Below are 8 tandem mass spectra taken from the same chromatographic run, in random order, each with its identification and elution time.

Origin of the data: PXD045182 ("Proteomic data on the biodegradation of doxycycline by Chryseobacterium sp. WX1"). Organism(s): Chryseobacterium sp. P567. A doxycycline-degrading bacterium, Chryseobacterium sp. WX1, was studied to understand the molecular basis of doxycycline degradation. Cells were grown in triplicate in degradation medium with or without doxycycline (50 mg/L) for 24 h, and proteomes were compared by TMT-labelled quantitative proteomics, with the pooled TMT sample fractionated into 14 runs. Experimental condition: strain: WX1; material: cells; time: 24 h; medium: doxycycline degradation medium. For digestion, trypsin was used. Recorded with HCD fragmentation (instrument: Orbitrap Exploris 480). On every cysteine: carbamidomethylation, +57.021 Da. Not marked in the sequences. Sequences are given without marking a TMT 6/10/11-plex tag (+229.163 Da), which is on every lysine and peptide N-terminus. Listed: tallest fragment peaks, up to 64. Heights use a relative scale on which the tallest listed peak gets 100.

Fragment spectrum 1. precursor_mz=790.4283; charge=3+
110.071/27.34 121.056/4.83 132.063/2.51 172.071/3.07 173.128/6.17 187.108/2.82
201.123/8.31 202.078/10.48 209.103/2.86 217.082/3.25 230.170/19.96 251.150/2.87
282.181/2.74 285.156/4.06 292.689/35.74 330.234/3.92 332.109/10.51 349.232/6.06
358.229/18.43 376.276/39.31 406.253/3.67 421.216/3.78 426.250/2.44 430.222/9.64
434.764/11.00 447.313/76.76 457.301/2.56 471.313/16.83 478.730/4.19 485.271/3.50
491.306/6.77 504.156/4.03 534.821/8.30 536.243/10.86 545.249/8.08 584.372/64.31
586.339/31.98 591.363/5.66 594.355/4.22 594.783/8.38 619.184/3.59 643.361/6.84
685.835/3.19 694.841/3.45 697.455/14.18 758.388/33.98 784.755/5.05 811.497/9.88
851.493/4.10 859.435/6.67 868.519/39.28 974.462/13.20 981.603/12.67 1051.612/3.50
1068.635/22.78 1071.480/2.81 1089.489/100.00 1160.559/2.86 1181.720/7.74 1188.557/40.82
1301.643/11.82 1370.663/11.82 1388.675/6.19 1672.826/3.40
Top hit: QIDGDTDDVLSLGNLHAK
Posterior probability: 0.99
Close rivals: nothing close
Ion assignments:
110.071/27.34(imm H) 121.056/4.83(?) 132.063/2.51(?) 172.071/3.07(internal GN) 173.128/6.17(internal LS-CO) 187.108/2.82(?)
201.123/8.31(internal LS) 202.078/10.48(?) 209.103/2.86(internal HA) 217.082/3.25(internal DT) 230.170/19.96(intact tag) 251.150/2.87(internal LH)
282.181/2.74(?) 285.156/4.06(internal LGN) 292.689/35.74(y3²⁺) 330.234/3.92(a1) 332.109/10.51(internal DTD) 349.232/6.06(y4²⁺)
358.229/18.43(b1) 376.276/39.31(y1) 406.253/3.67(y5²⁺) 421.216/3.78(?) 426.250/2.44(y6-NH3²⁺) 430.222/9.64(?)
434.764/11.00(y6²⁺) 447.313/76.76(y2) 457.301/2.56(?) 471.313/16.83(b2) 478.730/4.19(?) 485.271/3.50(?)
491.306/6.77(y7²⁺) 504.156/4.03(?) 534.821/8.30(y8²⁺) 536.243/10.86(?) 545.249/8.08(?) 584.372/64.31(y3)
586.339/31.98(b3) 591.363/5.66(y9²⁺) 594.355/4.22(?) 594.783/8.38(?) 619.184/3.59(?) 643.361/6.84(b4)
685.835/3.19(?) 694.841/3.45(?) 697.455/14.18(y4) 758.388/33.98(b5) 784.755/5.05(parent-NH3³⁺) 811.497/9.88(y5)
851.493/4.10(y6-NH3) 859.435/6.67(b6) 868.519/39.28(y6) 974.462/13.20(b7) 981.603/12.67(y7) 1051.612/3.50(y8-NH3)
1068.635/22.78(y8) 1071.480/2.81(b8-H2O) 1089.489/100.00(b8) 1160.559/2.86(a9) 1181.720/7.74(y9) 1188.557/40.82(b9)
1301.643/11.82(b10) 1370.663/11.82(b11-H2O) 1388.675/6.19(b11) 1672.826/3.40(b14)
RT: 34.7 min

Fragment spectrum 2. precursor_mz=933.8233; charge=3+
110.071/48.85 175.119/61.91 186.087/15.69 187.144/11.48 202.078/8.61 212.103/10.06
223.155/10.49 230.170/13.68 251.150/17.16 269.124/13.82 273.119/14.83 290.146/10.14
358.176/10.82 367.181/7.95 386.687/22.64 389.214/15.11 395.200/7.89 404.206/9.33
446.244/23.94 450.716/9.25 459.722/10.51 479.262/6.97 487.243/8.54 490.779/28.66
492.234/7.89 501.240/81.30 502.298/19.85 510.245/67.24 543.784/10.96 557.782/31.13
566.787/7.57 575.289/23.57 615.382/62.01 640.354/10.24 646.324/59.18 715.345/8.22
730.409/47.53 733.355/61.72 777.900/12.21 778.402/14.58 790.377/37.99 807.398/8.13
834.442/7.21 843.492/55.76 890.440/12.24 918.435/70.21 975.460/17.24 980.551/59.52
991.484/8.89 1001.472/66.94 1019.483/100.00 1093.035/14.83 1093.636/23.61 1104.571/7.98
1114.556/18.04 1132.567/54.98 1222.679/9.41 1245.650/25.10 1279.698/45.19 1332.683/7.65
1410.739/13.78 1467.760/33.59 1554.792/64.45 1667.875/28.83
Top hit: TDEASGQTIISGMGELHLDIIVDR
Posterior probability: 0.90
Close rivals: nothing close
Ion assignments:
110.071/48.85(imm H) 175.119/61.91(y1) 186.087/15.69(internal GQ) 187.144/11.48(?) 202.078/8.61(?) 212.103/10.06(?)
223.155/10.49(internal LH-CO) 230.170/13.68(intact tag) 251.150/17.16(internal LH) 269.124/13.82(?) 273.119/14.83(y2-NH3) 290.146/10.14(y2)
358.176/10.82(?) 367.181/7.95(?) 386.687/22.64(?) 389.214/15.11(y3) 395.200/7.89(?) 404.206/9.33(?)
446.244/23.94(b2) 450.716/9.25(?) 459.722/10.51(?) 479.262/6.97(internal LHLD) 487.243/8.54(?) 490.779/28.66(y8²⁺)
492.234/7.89(?) 501.240/81.30(?) 502.298/19.85(y4) 510.245/67.24(?) 543.784/10.96(?) 557.782/31.13(?)
566.787/7.57(?) 575.289/23.57(b3) 615.382/62.01(y5) 640.354/10.24(y11²⁺) 646.324/59.18(b4) 715.345/8.22(b5-H2O)
730.409/47.53(y6) 733.355/61.72(b5) 777.900/12.21(y14²⁺) 778.402/14.58(y14²⁺ iso1) 790.377/37.99(b6) 807.398/8.13(?)
834.442/7.21(y15²⁺) 843.492/55.76(y7) 890.440/12.24(a7) 918.435/70.21(b7) 975.460/17.24(?) 980.551/59.52(y8)
991.484/8.89(a8) 1001.472/66.94(b8-H2O) 1019.483/100.00(b8) 1093.035/14.83(b19²⁺) 1093.636/23.61(y9) 1104.571/7.98(y21-NH3²⁺)
1114.556/18.04(b9-H2O) 1132.567/54.98(b9) 1222.679/9.41(y10) 1245.650/25.10(b10) 1279.698/45.19(y11) 1332.683/7.65(b11)
1410.739/13.78(y12) 1467.760/33.59(y13) 1554.792/64.45(y14) 1667.875/28.83(y15)
RT: 41.9 min

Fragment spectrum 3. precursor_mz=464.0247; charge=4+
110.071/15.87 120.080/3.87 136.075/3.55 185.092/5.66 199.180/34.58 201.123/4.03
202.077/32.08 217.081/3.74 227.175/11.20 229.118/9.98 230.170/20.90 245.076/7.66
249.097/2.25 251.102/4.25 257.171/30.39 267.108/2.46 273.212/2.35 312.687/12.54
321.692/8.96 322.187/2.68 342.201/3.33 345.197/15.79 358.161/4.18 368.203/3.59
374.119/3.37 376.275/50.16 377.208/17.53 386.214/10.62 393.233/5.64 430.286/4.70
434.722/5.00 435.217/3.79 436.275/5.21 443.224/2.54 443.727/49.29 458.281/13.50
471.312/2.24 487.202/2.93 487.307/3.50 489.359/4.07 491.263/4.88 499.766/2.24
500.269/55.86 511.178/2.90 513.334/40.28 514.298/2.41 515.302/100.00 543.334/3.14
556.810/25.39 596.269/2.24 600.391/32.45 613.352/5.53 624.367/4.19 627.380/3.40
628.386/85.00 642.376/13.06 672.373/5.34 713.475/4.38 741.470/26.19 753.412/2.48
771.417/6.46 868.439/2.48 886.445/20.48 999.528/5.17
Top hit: DLGLLIIDEEHK
Posterior probability: 0.99
Close rivals: nothing close
Ion assignments:
110.071/15.87(imm H) 120.080/3.87(?) 136.075/3.55(?) 185.092/5.66(?) 199.180/34.58(internal LL-CO) 201.123/4.03(internal ID-CO)
202.077/32.08(?) 217.081/3.74(internal DE-CO) 227.175/11.20(internal LL) 229.118/9.98(internal ID) 230.170/20.90(intact tag) 245.076/7.66(internal DE)
249.097/2.25(internal EH-H2O) 251.102/4.25(?) 257.171/30.39(y2²⁺) 267.108/2.46(internal EH) 273.212/2.35(?) 312.687/12.54(y3-H2O²⁺)
321.692/8.96(y3²⁺) 322.187/2.68(?) 342.201/3.33(internal IID) 345.197/15.79(b1) 358.161/4.18(internal IDE) 368.203/3.59(?)
374.119/3.37(internal DEE) 376.275/50.16(y1) 377.208/17.53(y4-H2O²⁺) 386.214/10.62(y4²⁺) 393.233/5.64(?) 430.286/4.70(a2)
434.722/5.00(y5-H2O²⁺) 435.217/3.79(y5-NH3²⁺) 436.275/5.21(?) 443.224/2.54(?) 443.727/49.29(y5²⁺) 458.281/13.50(b2)
471.312/2.24(?) 487.202/2.93(internal IDEE) 487.307/3.50(a3) 489.359/4.07(?) 491.263/4.88(y6-H2O²⁺) 499.766/2.24(?)
500.269/55.86(y6²⁺) 511.178/2.90(internal DEEH) 513.334/40.28(y2) 514.298/2.41(?) 515.302/100.00(b3) 543.334/3.14(?)
556.810/25.39(y7²⁺) 596.269/2.24(?) 600.391/32.45(a4) 613.352/5.53(y8²⁺) 624.367/4.19(y3-H2O) 627.380/3.40(?)
628.386/85.00(b4) 642.376/13.06(y3) 672.373/5.34(?) 713.475/4.38(a5) 741.470/26.19(b5) 753.412/2.48(y4-H2O)
771.417/6.46(y4) 868.439/2.48(y5-H2O) 886.445/20.48(y5) 999.528/5.17(y6)
RT: 39.9 min

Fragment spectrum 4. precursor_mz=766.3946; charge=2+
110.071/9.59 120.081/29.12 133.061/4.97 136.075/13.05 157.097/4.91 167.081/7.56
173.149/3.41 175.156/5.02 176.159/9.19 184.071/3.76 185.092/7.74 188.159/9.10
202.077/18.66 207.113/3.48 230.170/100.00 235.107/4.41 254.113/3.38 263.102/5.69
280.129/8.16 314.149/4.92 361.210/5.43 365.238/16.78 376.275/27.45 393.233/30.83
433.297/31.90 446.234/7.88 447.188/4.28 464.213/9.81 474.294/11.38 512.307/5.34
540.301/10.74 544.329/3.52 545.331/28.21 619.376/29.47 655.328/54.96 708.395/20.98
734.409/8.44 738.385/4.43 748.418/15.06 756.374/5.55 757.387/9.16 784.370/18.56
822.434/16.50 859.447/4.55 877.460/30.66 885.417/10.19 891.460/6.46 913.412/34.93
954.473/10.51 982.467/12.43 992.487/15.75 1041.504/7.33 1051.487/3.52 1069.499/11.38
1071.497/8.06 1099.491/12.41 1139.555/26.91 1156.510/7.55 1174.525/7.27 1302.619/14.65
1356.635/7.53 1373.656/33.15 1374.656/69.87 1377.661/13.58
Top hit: YFDEEWGK
Posterior probability: 0.99
Close rivals: nothing close
Ion assignments:
110.071/9.59(?) 120.081/29.12(imm F) 133.061/4.97(?) 136.075/13.05(imm Y) 157.097/4.91(?) 167.081/7.56(?)
173.149/3.41(?) 175.156/5.02(?) 176.159/9.19(?) 184.071/3.76(?) 185.092/7.74(?) 188.159/9.10(?)
202.077/18.66(?) 207.113/3.48(?) 230.170/100.00(intact tag) 235.107/4.41(internal FD-CO) 254.113/3.38(?) 263.102/5.69(internal FD)
280.129/8.16(?) 314.149/4.92(?) 361.210/5.43(?) 365.238/16.78(a1) 376.275/27.45(y1) 393.233/30.83(b1)
433.297/31.90(y2) 446.234/7.88(?) 447.188/4.28(?) 464.213/9.81(?) 474.294/11.38(?) 512.307/5.34(a2)
540.301/10.74(b2) 544.329/3.52(?) 545.331/28.21(?) 619.376/29.47(y3) 655.328/54.96(b3) 708.395/20.98(?)
734.409/8.44(?) 738.385/4.43(?) 748.418/15.06(y4) 756.374/5.55(a4) 757.387/9.16(parent-H2O²⁺) 784.370/18.56(b4)
822.434/16.50(?) 859.447/4.55(y5-H2O) 877.460/30.66(y5) 885.417/10.19(a5) 891.460/6.46(?) 913.412/34.93(b5)
954.473/10.51(?) 982.467/12.43(?) 992.487/15.75(y6) 1041.504/7.33(?) 1051.487/3.52(?) 1069.499/11.38(?)
1071.497/8.06(a6) 1099.491/12.41(b6) 1139.555/26.91(y7) 1156.510/7.55(b7) 1174.525/7.27(?) 1302.619/14.65(?)
1356.635/7.53(?) 1373.656/33.15(?) 1374.656/69.87(?) 1377.661/13.58(?)
RT: 33.4 min

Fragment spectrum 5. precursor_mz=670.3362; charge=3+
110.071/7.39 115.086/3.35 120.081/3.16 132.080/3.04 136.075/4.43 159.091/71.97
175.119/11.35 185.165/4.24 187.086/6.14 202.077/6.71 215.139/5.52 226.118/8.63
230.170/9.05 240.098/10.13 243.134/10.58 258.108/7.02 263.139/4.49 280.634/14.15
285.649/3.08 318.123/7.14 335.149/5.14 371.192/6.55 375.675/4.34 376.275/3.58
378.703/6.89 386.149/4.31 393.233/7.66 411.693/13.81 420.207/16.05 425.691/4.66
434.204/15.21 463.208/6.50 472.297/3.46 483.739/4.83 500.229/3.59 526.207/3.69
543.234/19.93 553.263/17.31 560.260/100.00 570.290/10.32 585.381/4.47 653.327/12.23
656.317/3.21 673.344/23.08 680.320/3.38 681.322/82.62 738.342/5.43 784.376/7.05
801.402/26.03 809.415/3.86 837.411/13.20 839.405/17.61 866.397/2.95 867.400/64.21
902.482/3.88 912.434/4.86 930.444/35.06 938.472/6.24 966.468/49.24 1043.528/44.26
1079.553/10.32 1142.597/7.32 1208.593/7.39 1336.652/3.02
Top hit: YCQWVIEQLPQCR
Posterior probability: 0.99
Close rivals: nothing close
Ion assignments:
110.071/7.39(?) 115.086/3.35(?) 120.081/3.16(?) 132.080/3.04(?) 136.075/4.43(imm Y) 159.091/71.97(imm W)
175.119/11.35(y1) 185.165/4.24(?) 187.086/6.14(?) 202.077/6.71(?) 215.139/5.52(internal IE-CO) 226.118/8.63(internal PQ)
230.170/9.05(intact tag) 240.098/10.13(internal EQ-H2O) 243.134/10.58(internal IE) 258.108/7.02(internal EQ) 263.139/4.49(?) 280.634/14.15(y4²⁺)
285.649/3.08(?) 318.123/7.14(y2-NH3) 335.149/5.14(y2) 371.192/6.55(internal IEQ) 375.675/4.34(?) 376.275/3.58(?)
378.703/6.89(?) 386.149/4.31(internal PQC) 393.233/7.66(b1) 411.693/13.81(?) 420.207/16.05(?) 425.691/4.66(?)
434.204/15.21(?) 463.208/6.50(y3) 472.297/3.46(?) 483.739/4.83(?) 500.229/3.59(?) 526.207/3.69(?)
543.234/19.93(y4-NH3) 553.263/17.31(b2) 560.260/100.00(y4) 570.290/10.32(?) 585.381/4.47(?) 653.327/12.23(a3)
656.317/3.21(y5-NH3) 673.344/23.08(y5) 680.320/3.38(?) 681.322/82.62(b3) 738.342/5.43(?) 784.376/7.05(y6-NH3)
801.402/26.03(y6) 809.415/3.86(?) 837.411/13.20(?) 839.405/17.61(a4) 866.397/2.95(?) 867.400/64.21(b4)
902.482/3.88(?) 912.434/4.86(y7-H2O) 930.444/35.06(y7) 938.472/6.24(a5) 966.468/49.24(b5) 1043.528/44.26(y8)
1079.553/10.32(b6) 1142.597/7.32(y9) 1208.593/7.39(b7) 1336.652/3.02(b8)
RT: 37.2 min

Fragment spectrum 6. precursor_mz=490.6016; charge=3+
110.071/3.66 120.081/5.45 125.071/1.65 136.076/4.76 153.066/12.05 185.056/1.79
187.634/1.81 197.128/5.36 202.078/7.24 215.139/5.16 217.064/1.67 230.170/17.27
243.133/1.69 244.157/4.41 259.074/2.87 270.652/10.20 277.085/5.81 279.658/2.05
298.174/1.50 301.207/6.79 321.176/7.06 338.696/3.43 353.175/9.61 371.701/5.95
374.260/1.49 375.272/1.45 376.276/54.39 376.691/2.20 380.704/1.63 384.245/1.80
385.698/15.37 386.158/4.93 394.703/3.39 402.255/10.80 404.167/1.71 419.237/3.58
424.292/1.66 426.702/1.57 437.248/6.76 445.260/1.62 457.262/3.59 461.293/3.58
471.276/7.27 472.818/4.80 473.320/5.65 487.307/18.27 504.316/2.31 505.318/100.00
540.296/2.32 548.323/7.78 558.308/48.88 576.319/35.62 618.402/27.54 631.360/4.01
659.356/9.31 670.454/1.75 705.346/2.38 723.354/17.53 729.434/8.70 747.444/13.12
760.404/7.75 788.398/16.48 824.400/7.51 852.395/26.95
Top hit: ATSSM[Oxidation]ELEK
Posterior probability: 0.99
Close rivals: nothing close
Ion assignments:
110.071/3.66(?) 120.081/5.45(?) 125.071/1.65(?) 136.076/4.76(?) 153.066/12.05(?) 185.056/1.79(?)
187.634/1.81(?) 197.128/5.36(?) 202.078/7.24(?) 215.139/5.16(internal EL-CO) 217.064/1.67(?) 230.170/17.27(intact tag)
243.133/1.69(internal EL) 244.157/4.41(y2-H2O²⁺) 259.074/2.87(internal M[Oxidation]E-H2O) 270.652/10.20(?) 277.085/5.81(internal M[Oxidation]E) 279.658/2.05(?)
298.174/1.50(?) 301.207/6.79(b1) 321.176/7.06(?) 338.696/3.43(?) 353.175/9.61(?) 371.701/5.95(?)
374.260/1.49(a2) 375.272/1.45(?) 376.276/54.39(y1) 376.691/2.20(?) 380.704/1.63(?) 384.245/1.80(b2-H2O)
385.698/15.37(?) 386.158/4.93(?) 394.703/3.39(?) 402.255/10.80(b2) 404.167/1.71(?) 419.237/3.58(?)
424.292/1.66(?) 426.702/1.57(?) 437.248/6.76(?) 445.260/1.62(?) 457.262/3.59(?) 461.293/3.58(a3)
471.276/7.27(b3-H2O) 472.818/4.80(?) 473.320/5.65(?) 487.307/18.27(y2-H2O) 504.316/2.31(?) 505.318/100.00(y2)
540.296/2.32(?) 548.323/7.78(a4) 558.308/48.88(b4-H2O) 576.319/35.62(b4) 618.402/27.54(y3) 631.360/4.01(?)
659.356/9.31(b5-CH4SO) 670.454/1.75(?) 705.346/2.38(b5-H2O) 723.354/17.53(b5) 729.434/8.70(y4-H2O) 747.444/13.12(y4)
760.404/7.75(?) 788.398/16.48(b6-CH4SO) 824.400/7.51(a6) 852.395/26.95(b6)
RT: 18.8 min

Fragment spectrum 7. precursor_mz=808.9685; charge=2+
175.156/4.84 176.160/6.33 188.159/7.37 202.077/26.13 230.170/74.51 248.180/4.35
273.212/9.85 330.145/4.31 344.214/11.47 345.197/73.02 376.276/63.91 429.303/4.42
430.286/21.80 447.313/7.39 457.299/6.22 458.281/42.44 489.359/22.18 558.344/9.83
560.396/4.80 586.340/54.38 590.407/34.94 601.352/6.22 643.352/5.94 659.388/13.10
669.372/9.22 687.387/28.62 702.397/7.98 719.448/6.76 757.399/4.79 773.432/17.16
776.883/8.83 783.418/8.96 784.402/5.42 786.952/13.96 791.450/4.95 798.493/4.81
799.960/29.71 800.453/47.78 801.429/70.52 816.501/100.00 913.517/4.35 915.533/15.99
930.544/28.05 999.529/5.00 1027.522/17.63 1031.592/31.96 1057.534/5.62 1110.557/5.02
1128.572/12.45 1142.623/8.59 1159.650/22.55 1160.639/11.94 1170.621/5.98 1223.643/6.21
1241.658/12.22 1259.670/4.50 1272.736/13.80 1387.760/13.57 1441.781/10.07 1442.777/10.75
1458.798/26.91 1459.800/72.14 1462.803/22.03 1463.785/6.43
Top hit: DIQTNPETLK
Posterior probability: 0.99
Close rivals: nothing close
Ion assignments:
175.156/4.84(?) 176.160/6.33(?) 188.159/7.37(?) 202.077/26.13(?) 230.170/74.51(intact tag) 248.180/4.35(?)
273.212/9.85(?) 330.145/4.31(?) 344.214/11.47(?) 345.197/73.02(b1) 376.276/63.91(y1) 429.303/4.42(?)
430.286/21.80(a2) 447.313/7.39(?) 457.299/6.22(?) 458.281/42.44(b2) 489.359/22.18(y2) 558.344/9.83(a3)
560.396/4.80(?) 586.340/54.38(b3) 590.407/34.94(y3) 601.352/6.22(?) 643.352/5.94(?) 659.388/13.10(a4)
669.372/9.22(b4-H2O) 687.387/28.62(b4) 702.397/7.98(?) 719.448/6.76(y4) 757.399/4.79(?) 773.432/17.16(a5)
776.883/8.83(?) 783.418/8.96(b5-H2O) 784.402/5.42(b5-NH3) 786.952/13.96(?) 791.450/4.95(?) 798.493/4.81(y5-H2O)
799.960/29.71(parent-H2O²⁺) 800.453/47.78(parent-NH3²⁺) 801.429/70.52(b5) 816.501/100.00(y5) 913.517/4.35(y6-NH3) 915.533/15.99(?)
930.544/28.05(y6) 999.529/5.00(a7) 1027.522/17.63(b7) 1031.592/31.96(y7) 1057.534/5.62(?) 1110.557/5.02(b8-H2O)
1128.572/12.45(b8) 1142.623/8.59(y8-NH3) 1159.650/22.55(y8) 1160.639/11.94(?) 1170.621/5.98(?) 1223.643/6.21(b9-H2O)
1241.658/12.22(b9) 1259.670/4.50(?) 1272.736/13.80(y9) 1387.760/13.57(?) 1441.781/10.07(?) 1442.777/10.75(?)
1458.798/26.91(?) 1459.800/72.14(?) 1462.803/22.03(?) 1463.785/6.43(?)
RT: 26.3 min

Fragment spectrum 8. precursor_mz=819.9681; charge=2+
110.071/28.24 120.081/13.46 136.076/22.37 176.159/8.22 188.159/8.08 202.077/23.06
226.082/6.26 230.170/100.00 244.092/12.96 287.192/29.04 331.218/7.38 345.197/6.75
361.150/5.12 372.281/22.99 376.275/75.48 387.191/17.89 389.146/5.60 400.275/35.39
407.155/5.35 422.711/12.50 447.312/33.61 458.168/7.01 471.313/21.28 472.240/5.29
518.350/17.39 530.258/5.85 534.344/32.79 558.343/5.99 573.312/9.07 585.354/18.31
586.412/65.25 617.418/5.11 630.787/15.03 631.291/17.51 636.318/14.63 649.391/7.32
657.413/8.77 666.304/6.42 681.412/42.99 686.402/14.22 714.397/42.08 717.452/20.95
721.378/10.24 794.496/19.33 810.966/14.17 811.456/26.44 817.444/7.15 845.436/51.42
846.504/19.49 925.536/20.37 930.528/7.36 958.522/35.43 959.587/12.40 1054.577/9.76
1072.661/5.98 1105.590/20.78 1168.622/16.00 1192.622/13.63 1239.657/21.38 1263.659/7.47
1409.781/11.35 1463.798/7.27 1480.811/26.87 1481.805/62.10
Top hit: GIANEMIFSAK
Posterior probability: 0.99
Close rivals: nothing close
Ion assignments:
110.071/28.24(?) 120.081/13.46(imm F) 136.076/22.37(?) 176.159/8.22(?) 188.159/8.08(?) 202.077/23.06(?)
226.082/6.26(internal NE-H2O) 230.170/100.00(intact tag) 244.092/12.96(internal NE) 287.192/29.04(b1) 331.218/7.38(?) 345.197/6.75(?)
361.150/5.12(?) 372.281/22.99(a2) 376.275/75.48(y1) 387.191/17.89(?) 389.146/5.60(?) 400.275/35.39(b2)
407.155/5.35(?) 422.711/12.50(?) 447.312/33.61(y2) 458.168/7.01(?) 471.313/21.28(b3) 472.240/5.29(?)
518.350/17.39(?) 530.258/5.85(?) 534.344/32.79(y3) 558.343/5.99(?) 573.312/9.07(?) 585.354/18.31(b4)
586.412/65.25(?) 617.418/5.11(?) 630.787/15.03(?) 631.291/17.51(?) 636.318/14.63(?) 649.391/7.32(?)
657.413/8.77(?) 666.304/6.42(?) 681.412/42.99(y4) 686.402/14.22(a5) 714.397/42.08(b5) 717.452/20.95(?)
721.378/10.24(?) 794.496/19.33(y5) 810.966/14.17(parent-H2O²⁺) 811.456/26.44(parent-NH3²⁺) 817.444/7.15(a6) 845.436/51.42(b6)
846.504/19.49(?) 925.536/20.37(y6) 930.528/7.36(a7) 958.522/35.43(b7) 959.587/12.40(?) 1054.577/9.76(y7)
1072.661/5.98(?) 1105.590/20.78(b8) 1168.622/16.00(y8) 1192.622/13.63(b9) 1239.657/21.38(y9) 1263.659/7.47(b10)
1409.781/11.35(?) 1463.798/7.27(?) 1480.811/26.87(?) 1481.805/62.10(?)
RT: 36.6 min